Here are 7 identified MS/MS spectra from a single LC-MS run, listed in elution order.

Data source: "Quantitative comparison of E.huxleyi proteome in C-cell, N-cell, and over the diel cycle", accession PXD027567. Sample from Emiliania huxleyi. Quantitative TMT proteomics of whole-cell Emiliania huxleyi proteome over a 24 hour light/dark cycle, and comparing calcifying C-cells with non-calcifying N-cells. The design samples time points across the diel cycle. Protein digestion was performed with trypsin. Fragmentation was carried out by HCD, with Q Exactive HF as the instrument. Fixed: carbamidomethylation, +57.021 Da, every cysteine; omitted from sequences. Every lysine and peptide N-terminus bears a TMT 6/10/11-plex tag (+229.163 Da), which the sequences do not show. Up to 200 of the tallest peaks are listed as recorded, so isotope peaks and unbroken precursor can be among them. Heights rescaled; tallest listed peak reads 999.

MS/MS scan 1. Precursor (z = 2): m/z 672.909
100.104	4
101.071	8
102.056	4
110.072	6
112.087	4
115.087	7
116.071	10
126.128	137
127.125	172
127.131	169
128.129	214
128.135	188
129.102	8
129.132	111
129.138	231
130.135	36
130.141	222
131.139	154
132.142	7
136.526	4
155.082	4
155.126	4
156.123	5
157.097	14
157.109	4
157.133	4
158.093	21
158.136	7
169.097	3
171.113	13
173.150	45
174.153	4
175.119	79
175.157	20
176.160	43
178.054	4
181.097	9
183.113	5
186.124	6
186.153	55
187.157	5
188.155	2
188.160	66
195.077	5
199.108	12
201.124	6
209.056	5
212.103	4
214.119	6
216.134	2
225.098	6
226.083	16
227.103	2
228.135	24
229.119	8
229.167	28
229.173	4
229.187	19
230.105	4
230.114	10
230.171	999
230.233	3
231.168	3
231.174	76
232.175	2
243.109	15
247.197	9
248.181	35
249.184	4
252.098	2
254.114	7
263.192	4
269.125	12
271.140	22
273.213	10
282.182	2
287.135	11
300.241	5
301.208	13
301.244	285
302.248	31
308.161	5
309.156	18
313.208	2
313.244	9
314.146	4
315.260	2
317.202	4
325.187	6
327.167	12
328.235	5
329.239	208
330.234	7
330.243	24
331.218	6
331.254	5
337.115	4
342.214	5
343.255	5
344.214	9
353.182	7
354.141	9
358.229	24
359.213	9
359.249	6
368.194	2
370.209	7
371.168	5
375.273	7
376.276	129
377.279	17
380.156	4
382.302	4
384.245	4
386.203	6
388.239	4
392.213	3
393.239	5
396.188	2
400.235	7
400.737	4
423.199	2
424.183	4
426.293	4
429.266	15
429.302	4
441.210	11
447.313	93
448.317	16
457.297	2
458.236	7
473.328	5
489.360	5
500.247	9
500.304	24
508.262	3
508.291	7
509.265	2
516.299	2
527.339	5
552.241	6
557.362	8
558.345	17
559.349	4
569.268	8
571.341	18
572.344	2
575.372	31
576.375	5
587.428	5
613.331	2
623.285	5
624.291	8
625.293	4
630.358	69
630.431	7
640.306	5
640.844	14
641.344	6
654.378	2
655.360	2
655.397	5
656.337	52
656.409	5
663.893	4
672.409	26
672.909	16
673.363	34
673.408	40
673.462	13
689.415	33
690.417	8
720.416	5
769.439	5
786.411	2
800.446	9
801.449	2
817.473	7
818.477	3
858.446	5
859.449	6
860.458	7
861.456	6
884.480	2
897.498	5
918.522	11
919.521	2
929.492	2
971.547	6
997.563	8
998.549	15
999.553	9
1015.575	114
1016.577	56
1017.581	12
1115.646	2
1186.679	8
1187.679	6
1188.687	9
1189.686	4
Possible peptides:
1. VPTQNQAK via the M+1 peak, high, 99%
Theoretical neutral mass: 1342.7974 Da; Bonds covered: 7 of 7; Protein: Cytochrome c oxidase subunit VIb (EMIHUDRAFT_432459, R1DJ54); Protein positions: 14-21; Organism: Emiliania huxleyi; Residues the ladder does not order: none
Fragment ions: imm(Q) 101.071 | reporter ion 126.128 | reporter ion 127.125 | reporter ion 127.131 | reporter ion 128.129 | reporter ion 128.135 | reporter ion 129.132 | reporter ion 129.138 | reporter ion 130.135 | reporter ion 130.141 | reporter ion 131.139 | reporter ion M+1 132.142 | intact tag 230.171 | intact tag M+1 231.174 | intact tag M+2 232.175 | a1 301.244 | a1 M+1 302.248 | internal-PTQ-H2O 309.156 | internal-NQA 314.146 | internal-PTQ 327.167 | b1 329.239 | b1 M+1 330.243 | y1-NH3 359.249 | internal-QNQ 371.168 | y1 376.276 | y1 M+1 377.279 | b2 426.293 | y2-H2O 429.302 | internal-PTQN 441.210 | y2 447.313 | y2 M+1 448.317 | y7^2 508.291 | b3 527.339 | y3-H2O 557.362 | y3-NH3 558.345 | y3-NH3 M+1 559.349 | internal-PTQNQ 569.268 | y3 575.372 | y3 M+1 576.375 | internal-PTQNQA 640.306 | b4 655.397 | precursor-NH3^2 663.893 | precursor^2 672.409 | precursor^2 M+1 672.909 | y4 689.415 | y4 M+1 690.417 | b5 769.439 | y5-NH3 800.446 | y5-NH3 M+1 801.449 | y5 817.473 | y5 M+1 818.477 | b6 897.498 | y6 918.522 | y6 M+1 919.521 | y7-H2O 997.563 | y7-NH3 998.549 | y7-NH3 M+1 999.553 | y7 1015.575 | y7 M+1 1016.577 | y7 M+2 1017.581

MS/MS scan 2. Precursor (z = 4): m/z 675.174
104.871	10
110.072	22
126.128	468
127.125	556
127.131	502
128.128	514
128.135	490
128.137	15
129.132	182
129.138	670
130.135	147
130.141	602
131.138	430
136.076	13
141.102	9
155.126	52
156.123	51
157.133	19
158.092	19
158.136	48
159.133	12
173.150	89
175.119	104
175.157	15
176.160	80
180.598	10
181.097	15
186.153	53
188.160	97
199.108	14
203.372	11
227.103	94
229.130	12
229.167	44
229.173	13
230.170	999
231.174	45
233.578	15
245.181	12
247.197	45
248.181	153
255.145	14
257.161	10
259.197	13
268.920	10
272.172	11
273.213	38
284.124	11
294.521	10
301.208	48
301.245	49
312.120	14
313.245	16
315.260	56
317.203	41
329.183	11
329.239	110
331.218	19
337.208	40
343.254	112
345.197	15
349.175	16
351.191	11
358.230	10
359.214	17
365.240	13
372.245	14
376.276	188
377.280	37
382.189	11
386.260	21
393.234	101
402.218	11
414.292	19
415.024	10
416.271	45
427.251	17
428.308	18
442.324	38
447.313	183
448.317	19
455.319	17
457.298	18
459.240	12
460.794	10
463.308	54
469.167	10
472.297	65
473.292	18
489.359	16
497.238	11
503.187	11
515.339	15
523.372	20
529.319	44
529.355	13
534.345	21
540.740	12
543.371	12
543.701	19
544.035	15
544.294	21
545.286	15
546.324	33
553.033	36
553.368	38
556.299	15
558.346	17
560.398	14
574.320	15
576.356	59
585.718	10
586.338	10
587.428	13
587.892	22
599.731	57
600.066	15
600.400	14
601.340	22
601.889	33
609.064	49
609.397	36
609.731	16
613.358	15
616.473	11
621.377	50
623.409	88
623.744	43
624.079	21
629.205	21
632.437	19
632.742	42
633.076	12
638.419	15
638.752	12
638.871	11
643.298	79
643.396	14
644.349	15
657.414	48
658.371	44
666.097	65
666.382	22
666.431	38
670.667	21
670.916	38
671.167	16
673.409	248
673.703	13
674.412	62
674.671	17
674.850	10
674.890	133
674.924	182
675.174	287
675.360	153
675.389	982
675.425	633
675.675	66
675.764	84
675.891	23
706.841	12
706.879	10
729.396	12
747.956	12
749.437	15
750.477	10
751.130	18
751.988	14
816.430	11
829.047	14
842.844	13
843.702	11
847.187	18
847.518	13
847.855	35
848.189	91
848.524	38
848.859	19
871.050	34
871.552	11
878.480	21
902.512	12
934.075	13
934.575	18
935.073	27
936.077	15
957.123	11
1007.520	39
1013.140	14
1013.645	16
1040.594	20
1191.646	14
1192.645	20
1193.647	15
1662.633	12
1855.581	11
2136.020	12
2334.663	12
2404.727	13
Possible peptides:
1. KKEEPKPAAQPEAK via the M+1 peak, high, 99%
Theoretical neutral mass: 2695.6611 Da; Bonds covered: 9 of 13; Residues the ladder does not order: K2-E4, P5-K6, P7-A8
Fragment ions: reporter ion 126.128 | reporter ion 127.125 | reporter ion 127.131 | reporter ion 128.128 | reporter ion 128.135 | reporter ion 128.137 | reporter ion 129.132 | reporter ion 129.138 | reporter ion 130.135 | reporter ion 130.141 | reporter ion 131.138 | intact tag 230.170 | intact tag M+1 231.174 | y4^2 337.208 | y1 376.276 | y1 M+1 377.280 | y2 447.313 | y2 M+1 448.317 | b6^3 553.033 | b6^3 M+1 553.368 | y3-H2O 558.346 | y3 576.356 | b1 587.428 | b4^2 601.889 | b8^3 609.064 | b8^3 M+1 609.397 | b8^3 M+2 609.731 | b9^3 632.742 | b9^3 M+1 633.076 | precursor-NH3^4 670.667 | precursor-NH3^4 M+1 670.916 | precursor-NH3^4 M+2 671.167 | y4 673.409 | y4 M+1 674.412 | precursor^4 674.924 | precursor^4 M+1 675.174 | precursor^4 M+2 675.425 | precursor^4 M+3 675.675 | y10^2 747.956 | b6^2 829.047 | y8 1040.594

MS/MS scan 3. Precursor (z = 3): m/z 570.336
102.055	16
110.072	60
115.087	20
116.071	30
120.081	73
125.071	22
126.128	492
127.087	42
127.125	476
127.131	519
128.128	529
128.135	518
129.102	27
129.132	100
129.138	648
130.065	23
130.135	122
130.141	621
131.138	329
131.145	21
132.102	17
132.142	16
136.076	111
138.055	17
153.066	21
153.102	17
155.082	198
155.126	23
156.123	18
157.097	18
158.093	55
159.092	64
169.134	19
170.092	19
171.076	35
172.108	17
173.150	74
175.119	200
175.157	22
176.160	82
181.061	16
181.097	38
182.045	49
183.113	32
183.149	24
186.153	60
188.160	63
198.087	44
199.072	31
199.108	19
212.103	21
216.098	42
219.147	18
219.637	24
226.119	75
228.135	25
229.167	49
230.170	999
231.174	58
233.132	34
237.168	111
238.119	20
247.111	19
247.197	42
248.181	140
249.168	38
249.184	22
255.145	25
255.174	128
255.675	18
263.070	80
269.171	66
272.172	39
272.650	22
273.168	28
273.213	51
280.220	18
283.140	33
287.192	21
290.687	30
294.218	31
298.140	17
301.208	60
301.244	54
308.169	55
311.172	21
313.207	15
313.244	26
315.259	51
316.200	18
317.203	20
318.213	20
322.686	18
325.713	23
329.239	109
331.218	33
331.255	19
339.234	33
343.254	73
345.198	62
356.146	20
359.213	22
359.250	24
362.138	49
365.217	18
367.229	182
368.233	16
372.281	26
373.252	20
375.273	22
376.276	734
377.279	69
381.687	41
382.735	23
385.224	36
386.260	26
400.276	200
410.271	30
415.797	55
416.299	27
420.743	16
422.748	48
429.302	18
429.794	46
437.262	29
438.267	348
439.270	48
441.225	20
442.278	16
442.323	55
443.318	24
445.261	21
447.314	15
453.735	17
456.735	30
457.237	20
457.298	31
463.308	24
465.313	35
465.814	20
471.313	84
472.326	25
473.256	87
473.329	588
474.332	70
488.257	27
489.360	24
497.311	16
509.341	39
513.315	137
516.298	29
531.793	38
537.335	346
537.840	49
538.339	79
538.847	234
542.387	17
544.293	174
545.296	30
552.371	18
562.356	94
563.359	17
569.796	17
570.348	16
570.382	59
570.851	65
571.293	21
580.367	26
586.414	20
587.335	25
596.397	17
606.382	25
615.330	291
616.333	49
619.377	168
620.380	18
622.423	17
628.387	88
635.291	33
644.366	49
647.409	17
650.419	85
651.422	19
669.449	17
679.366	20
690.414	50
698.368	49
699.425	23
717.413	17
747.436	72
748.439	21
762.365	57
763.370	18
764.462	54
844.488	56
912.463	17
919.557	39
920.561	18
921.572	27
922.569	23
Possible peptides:
1. HAVINTPGAGWK, high, 99%
Theoretical neutral mass: 1707.9826 Da; Bonds covered: 11 of 11; Residues the ladder does not order: none
Fragment ions: imm(H) 110.072 | reporter ion 126.128 | reporter ion 127.125 | reporter ion 127.131 | reporter ion 128.128 | reporter ion 128.135 | reporter ion 129.132 | reporter ion 129.138 | reporter ion 130.135 | reporter ion 130.141 | reporter ion 131.138 | reporter ion 131.145 | reporter ion M+1 132.142 | imm(W) 159.092 | b2^2 219.637 | internal-PGA 226.119 | intact tag 230.170 | intact tag M+1 231.174 | b3^2 269.171 | y2-NH3^2 273.168 | internal-PGAG 283.140 | b4^2 325.713 | a1 339.234 | y1-NH3 359.250 | b1 367.229 | b1 M+1 368.233 | y1 376.276 | y1 M+1 377.279 | b5^2 382.735 | a2 410.271 | y6^2 422.748 | b2 438.267 | b2 M+1 439.270 | a3 509.341 | b3 537.335 | b3 M+1 538.339 | y2 562.356 | y2 M+1 563.359 | y3 619.377 | y3 M+1 620.380 | a4 622.423 | b4 650.419 | b4 M+1 651.422 | y4 690.414 | y5 747.436 | y5 M+1 748.439 | b5 764.462 | y6 844.488

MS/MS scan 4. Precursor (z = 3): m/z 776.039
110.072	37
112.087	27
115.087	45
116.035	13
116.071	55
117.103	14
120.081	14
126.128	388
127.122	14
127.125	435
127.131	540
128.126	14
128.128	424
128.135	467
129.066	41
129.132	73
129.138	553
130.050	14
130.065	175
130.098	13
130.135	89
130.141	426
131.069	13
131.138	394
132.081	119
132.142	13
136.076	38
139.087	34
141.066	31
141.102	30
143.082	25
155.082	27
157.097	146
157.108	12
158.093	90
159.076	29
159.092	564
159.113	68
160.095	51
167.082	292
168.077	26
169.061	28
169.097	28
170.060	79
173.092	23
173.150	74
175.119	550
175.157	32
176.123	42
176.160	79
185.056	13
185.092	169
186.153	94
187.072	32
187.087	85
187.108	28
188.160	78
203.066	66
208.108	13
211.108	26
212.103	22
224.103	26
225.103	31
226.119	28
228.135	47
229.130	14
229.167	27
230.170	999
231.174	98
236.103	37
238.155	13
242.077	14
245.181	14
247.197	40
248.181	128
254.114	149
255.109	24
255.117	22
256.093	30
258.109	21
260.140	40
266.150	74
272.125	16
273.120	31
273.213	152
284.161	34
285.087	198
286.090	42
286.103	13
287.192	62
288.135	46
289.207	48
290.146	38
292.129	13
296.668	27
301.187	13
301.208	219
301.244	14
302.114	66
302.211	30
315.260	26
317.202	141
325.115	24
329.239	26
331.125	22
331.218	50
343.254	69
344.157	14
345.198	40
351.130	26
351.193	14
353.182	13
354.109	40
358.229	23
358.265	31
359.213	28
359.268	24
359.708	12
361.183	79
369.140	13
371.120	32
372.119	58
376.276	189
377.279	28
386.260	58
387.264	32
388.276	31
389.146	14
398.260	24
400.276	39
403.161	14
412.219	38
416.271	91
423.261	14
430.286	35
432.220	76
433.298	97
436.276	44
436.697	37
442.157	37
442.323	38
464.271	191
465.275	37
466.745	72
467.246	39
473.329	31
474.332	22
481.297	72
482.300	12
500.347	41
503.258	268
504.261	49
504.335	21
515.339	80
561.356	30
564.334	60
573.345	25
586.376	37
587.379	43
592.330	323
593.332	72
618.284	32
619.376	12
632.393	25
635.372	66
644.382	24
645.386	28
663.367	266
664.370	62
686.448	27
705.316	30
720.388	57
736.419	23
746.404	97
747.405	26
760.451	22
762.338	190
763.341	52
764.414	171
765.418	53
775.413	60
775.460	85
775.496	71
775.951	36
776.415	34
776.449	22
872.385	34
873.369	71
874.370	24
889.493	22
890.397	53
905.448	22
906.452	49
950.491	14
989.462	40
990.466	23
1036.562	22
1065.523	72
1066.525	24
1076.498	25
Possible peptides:
1. AYQATWDSPSVQGSDAAADR via the M+1 peak, high, 99%
Theoretical neutral mass: 2324.0872 Da; Bonds covered: 18 of 19; Residues the ladder does not order: S8-P9
Fragment ions: imm(R-NH3) 112.087 | internal-AA-CO 115.087 | reporter ion 126.128 | reporter ion 127.122 | reporter ion 127.125 | reporter ion 127.131 | reporter ion 128.126 | reporter ion 128.128 | reporter ion 128.135 | reporter ion 129.132 | reporter ion 129.138 | reporter ion 130.135 | reporter ion 130.141 | reporter ion 131.138 | reporter ion M+1 132.142 | imm(Y) 136.076 | internal-AA 143.082 | internal-AT-H2O 155.082 | internal-SP-CO 157.097 | y1-H2O 157.108 | y1-NH3 158.093 | internal-DA-CO 159.076 | imm(W) 159.092 | internal-SV-CO 159.113 | imm(W) M+1 160.095 | internal-SP-H2O 167.082 | internal-SV-H2O 169.097 | internal-AT 173.092 | y1 175.119 | y1 M+1 176.123 | internal-DS-H2O 185.056 | internal-SP 185.092 | internal-DA 187.072 | internal-SV 187.108 | internal-DS 203.066 | internal-VQ 228.135 | intact tag 230.170 | intact tag M+1 231.174 | internal-SPS-H2O 254.114 | internal-SPS-H2O M+1 255.117 | internal-DAA 258.109 | internal-TW-CO 260.140 | internal-PSV-H2O 266.150 | internal-SPS 272.125 | y2-NH3 273.120 | a1 273.213 | internal-PSV 284.161 | internal-TW 288.135 | y2 290.146 | internal-YQ 292.129 | b1 301.208 | internal-WD 302.114 | b1 M+1 302.211 | internal-GSDA 331.125 | y3-NH3 344.157 | y3 361.183 | internal-WDS 389.146 | internal-TWD 403.161 | internal-PSVQ 412.219 | y4 432.220 | a2 436.276 | y9-H2O^2 436.697 | b2 464.271 | b2 M+1 465.275 | y5 503.258 | y5 M+1 504.261 | a3 564.334 | b3 592.330 | b3 M+1 593.332 | y6 618.284 | a4 635.372 | b4 663.367 | b4 M+1 664.370 | y7 705.316 | a5 736.419 | b5-H2O 746.404 | b5-H2O M+1 747.405 | y8 762.338 | y8 M+1 763.341 | b5 764.414 | b5 M+1 765.418 | y9-H2O 872.385 | y9-NH3 873.369 | y9-NH3 M+1 874.370 | y9 890.397 | b6 950.491 | y10 989.462 | y10 M+1 990.466 | b7 1065.523 | b7 M+1 1066.525 | y11 1076.498

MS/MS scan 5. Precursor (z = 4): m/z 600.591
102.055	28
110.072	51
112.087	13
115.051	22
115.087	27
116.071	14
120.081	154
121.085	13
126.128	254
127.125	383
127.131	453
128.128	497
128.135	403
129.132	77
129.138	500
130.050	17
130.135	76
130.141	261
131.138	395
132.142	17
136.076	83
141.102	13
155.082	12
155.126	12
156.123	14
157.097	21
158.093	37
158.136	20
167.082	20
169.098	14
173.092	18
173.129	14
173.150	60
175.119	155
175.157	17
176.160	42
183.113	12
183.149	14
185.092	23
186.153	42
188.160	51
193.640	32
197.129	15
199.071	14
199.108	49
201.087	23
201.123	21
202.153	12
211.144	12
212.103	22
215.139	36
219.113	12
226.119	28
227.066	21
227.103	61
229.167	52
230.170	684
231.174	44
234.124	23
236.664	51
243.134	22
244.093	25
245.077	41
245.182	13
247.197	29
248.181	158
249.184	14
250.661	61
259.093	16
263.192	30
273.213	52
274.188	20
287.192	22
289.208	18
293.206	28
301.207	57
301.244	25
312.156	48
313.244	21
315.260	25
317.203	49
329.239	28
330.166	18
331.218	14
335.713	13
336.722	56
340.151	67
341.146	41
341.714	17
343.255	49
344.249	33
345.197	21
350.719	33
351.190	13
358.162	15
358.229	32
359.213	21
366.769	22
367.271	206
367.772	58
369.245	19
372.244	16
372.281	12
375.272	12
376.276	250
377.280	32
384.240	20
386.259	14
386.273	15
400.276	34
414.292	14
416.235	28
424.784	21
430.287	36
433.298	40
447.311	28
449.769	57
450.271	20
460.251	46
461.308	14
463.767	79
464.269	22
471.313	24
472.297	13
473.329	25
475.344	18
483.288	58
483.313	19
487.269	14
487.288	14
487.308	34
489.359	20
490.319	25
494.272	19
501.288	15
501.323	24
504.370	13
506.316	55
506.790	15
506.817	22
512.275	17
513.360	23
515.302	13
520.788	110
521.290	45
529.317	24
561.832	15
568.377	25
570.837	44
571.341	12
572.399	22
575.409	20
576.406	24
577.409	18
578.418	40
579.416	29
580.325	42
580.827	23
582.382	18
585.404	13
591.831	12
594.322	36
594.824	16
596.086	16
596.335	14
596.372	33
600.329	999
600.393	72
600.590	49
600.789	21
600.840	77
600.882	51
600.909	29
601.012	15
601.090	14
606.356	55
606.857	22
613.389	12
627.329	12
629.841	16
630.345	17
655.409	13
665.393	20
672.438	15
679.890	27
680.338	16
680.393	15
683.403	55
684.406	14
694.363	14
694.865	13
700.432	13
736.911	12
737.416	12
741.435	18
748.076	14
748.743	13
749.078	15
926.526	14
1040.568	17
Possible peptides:
1. RNLSPENFAEYDKK via the M+1 peak, high, 99%
Theoretical neutral mass: 2397.3261 Da; Bonds covered: 11 of 13; Residues the ladder does not order: L3-S4, P5-E6
Fragment ions: imm(E) 102.055 | imm(R-NH3) 112.087 | imm(F) 120.081 | imm(F) M+1 121.085 | reporter ion 126.128 | reporter ion 127.125 | reporter ion 127.131 | reporter ion 128.128 | reporter ion 128.135 | reporter ion 129.132 | reporter ion 129.138 | reporter ion 130.135 | reporter ion 130.141 | reporter ion 131.138 | reporter ion M+1 132.142 | imm(Y) 136.076 | b1^2 193.640 | intact tag 230.170 | intact tag M+1 231.174 | y2^3 245.182 | b2^2 250.661 | internal-PEN 341.146 | b4-H2O^2 341.714 | b4^2 350.719 | y2^2 367.271 | y2^2 M+1 367.772 | y1 376.276 | y1 M+1 377.280 | b1 386.273 | y3^2 424.784 | b6^2 463.767 | b6^2 M+1 464.269 | b2-NH3 483.288 | y4^2 506.316 | y4^2 M+1 506.817 | b7-NH3^2 512.275 | b7^2 520.788 | b7^2 M+1 521.290 | y5-H2O^2 561.832 | y5^2 570.837 | y5^2 M+1 571.341 | a3 585.404 | b8^2 594.322 | b8^2 M+1 594.824 | precursor-NH3^4 596.086 | precursor-NH3^4 M+1 596.335 | b3-NH3 596.372 | y6^2 606.356 | y6^2 M+1 606.857 | b9^2 629.841 | b9^2 M+1 630.345 | a4 672.438 | y7^2 679.890 | y7^2 M+1 680.393 | b4-NH3 683.403 | b4-NH3 M+1 684.406 | b10^2 694.363 | b10^2 M+1 694.865 | b4 700.432 | y8^2 736.911 | y8^2 M+1 737.416 | b6 926.526 | b7 1040.568

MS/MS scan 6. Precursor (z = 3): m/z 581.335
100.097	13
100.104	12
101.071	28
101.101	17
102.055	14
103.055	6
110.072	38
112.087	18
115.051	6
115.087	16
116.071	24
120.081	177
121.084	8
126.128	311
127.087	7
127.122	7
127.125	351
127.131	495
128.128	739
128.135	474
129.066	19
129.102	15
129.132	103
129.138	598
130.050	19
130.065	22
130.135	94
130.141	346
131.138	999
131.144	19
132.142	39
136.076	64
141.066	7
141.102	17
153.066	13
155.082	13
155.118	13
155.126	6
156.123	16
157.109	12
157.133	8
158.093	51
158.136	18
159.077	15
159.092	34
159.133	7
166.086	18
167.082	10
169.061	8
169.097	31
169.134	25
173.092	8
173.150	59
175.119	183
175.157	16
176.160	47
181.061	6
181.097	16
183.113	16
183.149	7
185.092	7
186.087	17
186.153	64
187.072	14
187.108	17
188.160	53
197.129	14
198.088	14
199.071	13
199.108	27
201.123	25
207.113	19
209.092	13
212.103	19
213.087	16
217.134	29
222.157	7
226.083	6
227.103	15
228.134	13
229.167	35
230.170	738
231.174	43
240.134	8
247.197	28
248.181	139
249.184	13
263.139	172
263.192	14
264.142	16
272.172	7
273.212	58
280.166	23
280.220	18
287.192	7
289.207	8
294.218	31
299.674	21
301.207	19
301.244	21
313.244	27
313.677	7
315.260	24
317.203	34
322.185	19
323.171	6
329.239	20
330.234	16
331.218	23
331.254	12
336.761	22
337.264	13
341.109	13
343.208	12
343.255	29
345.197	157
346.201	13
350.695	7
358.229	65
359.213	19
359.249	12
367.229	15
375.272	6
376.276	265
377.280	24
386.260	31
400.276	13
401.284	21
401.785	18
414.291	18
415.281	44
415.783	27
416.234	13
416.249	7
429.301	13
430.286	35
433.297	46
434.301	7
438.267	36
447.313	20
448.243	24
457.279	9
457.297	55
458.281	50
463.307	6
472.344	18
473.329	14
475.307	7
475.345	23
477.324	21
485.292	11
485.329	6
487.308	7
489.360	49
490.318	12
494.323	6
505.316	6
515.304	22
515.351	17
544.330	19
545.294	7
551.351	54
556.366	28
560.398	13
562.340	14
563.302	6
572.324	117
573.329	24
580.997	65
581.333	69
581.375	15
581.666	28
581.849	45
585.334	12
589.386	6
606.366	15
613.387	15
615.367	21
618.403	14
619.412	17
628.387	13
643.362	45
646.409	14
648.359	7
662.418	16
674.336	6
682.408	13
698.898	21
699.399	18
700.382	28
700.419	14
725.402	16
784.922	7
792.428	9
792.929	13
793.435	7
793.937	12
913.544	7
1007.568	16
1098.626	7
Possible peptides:
1. DLNAGQSFFKR via the M+1 peak, high, 99%
Theoretical neutral mass: 1739.9724 Da; Bonds covered: 7 of 10; Protein: V-type proton ATPase subunit a (ATPVa, R1E918); Protein positions: 39-49; Organism: Emiliania huxleyi; Residues the ladder does not order: S7-K10
Fragment ions: imm(Q) 101.071 | imm(R-NH3) 112.087 | imm(F) 120.081 | imm(F) M+1 121.084 | reporter ion 126.128 | reporter ion 127.122 | reporter ion 127.125 | reporter ion 127.131 | reporter ion 128.128 | reporter ion 128.135 | reporter ion 129.132 | reporter ion 129.138 | reporter ion 130.135 | reporter ion 130.141 | reporter ion 131.138 | reporter ion 131.144 | reporter ion M+1 132.142 | y1-H2O 157.109 | y1-NH3 158.093 | y1 175.119 | intact tag 230.170 | intact tag M+1 231.174 | a1 317.203 | b1 345.197 | b1 M+1 346.201 | a2 430.286 | y5^2 457.279 | b2 458.281 | y2-NH3 515.351 | a3 544.330 | b3 572.324 | b3 M+1 573.329 | precursor^3 580.997 | precursor^3 M+1 581.333 | precursor^3 M+2 581.666 | y8^2 585.334 | a4 615.367 | b4 643.362 | y3-NH3 662.418 | y10^2 698.898 | y10^2 M+1 699.399 | b5 700.382 | y5 913.544 | y7 1098.626

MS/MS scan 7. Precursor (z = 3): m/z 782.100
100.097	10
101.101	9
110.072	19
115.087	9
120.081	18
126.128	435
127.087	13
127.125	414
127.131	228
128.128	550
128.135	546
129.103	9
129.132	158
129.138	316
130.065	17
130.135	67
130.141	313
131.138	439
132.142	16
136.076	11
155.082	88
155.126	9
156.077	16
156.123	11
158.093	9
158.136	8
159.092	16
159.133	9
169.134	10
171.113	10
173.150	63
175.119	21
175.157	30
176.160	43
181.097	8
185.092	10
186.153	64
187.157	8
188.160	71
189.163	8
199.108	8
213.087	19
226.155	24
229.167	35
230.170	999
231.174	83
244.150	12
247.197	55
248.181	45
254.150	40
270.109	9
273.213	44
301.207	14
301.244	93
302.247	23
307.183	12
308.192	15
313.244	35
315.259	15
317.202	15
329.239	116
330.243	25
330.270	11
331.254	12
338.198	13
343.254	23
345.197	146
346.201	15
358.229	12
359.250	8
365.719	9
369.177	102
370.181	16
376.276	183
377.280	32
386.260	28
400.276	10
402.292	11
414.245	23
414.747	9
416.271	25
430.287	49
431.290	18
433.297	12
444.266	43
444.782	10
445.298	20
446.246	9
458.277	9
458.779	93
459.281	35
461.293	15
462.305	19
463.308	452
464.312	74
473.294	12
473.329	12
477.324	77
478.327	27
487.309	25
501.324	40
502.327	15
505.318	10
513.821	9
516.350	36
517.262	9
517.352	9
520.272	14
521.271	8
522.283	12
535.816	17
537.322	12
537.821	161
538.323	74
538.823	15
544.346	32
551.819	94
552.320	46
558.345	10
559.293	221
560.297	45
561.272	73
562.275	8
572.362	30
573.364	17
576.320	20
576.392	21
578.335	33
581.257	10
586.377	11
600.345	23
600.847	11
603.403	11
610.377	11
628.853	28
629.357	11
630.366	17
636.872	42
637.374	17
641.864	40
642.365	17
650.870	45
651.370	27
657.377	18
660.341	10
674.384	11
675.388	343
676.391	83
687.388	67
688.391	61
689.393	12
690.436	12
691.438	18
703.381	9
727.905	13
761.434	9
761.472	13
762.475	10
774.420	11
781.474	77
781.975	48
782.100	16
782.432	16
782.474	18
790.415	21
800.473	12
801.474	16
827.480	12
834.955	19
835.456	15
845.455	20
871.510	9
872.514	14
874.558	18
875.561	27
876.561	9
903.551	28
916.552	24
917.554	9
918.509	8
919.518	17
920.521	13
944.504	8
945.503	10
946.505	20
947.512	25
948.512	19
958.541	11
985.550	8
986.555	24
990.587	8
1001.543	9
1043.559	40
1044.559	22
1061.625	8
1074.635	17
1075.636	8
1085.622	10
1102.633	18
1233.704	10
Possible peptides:
1. DVDKWPTPGVDPDSK via the M+1 peak, high, 99%
Theoretical neutral mass: 2342.2727 Da; Bonds covered: 14 of 14; Protein: FAD dependent oxidoreductase domain-containing protein (EMIHUDRAFT_238059, R1EPU5); Protein positions: 397-411; Organism: Emiliania huxleyi; Residues the ladder does not order: none
Fragment ions: reporter ion 126.128 | reporter ion 127.125 | reporter ion 127.131 | reporter ion 128.128 | reporter ion 128.135 | reporter ion 129.132 | reporter ion 129.138 | reporter ion 130.135 | reporter ion 130.141 | reporter ion 131.138 | reporter ion M+1 132.142 | imm(W) 159.092 | intact tag 230.170 | intact tag M+1 231.174 | internal-PGV 254.150 | a1 317.202 | y4^2 338.198 | b1 345.197 | b1 M+1 346.201 | y1-NH3 359.250 | internal-PGVD 369.177 | internal-PGVD M+1 370.181 | y1 376.276 | y1 M+1 377.280 | a2 416.271 | b2 444.266 | y2-H2O 445.298 | b4^2 458.779 | b4^2 M+1 459.281 | y2 463.308 | y2 M+1 464.312 | y8^2 522.283 | b5^2 551.819 | b5^2 M+1 552.320 | b3 559.293 | b3 M+1 560.297 | internal-VDK 572.362 | internal-VDK M+1 573.364 | y3 578.335 | internal-PGVDPD 581.257 | b6^2 600.345 | b6^2 M+1 600.847 | b7-H2O^2 641.864 | b7-H2O^2 M+1 642.365 | b7^2 650.870 | b7^2 M+1 651.370 | y4-H2O 657.377 | y4 675.388 | y4 M+1 676.391 | b9^2 727.905 | y5 790.415 | b11^2 834.955 | b11^2 M+1 835.456 | b4 916.552 | b4 M+1 917.554 | y7 946.505 | y7 M+1 947.512 | y7 M+2 948.512 | y8 1043.559 | y8 M+1 1044.559 | a5 1074.635 | a5 M+1 1075.636 | b5 1102.633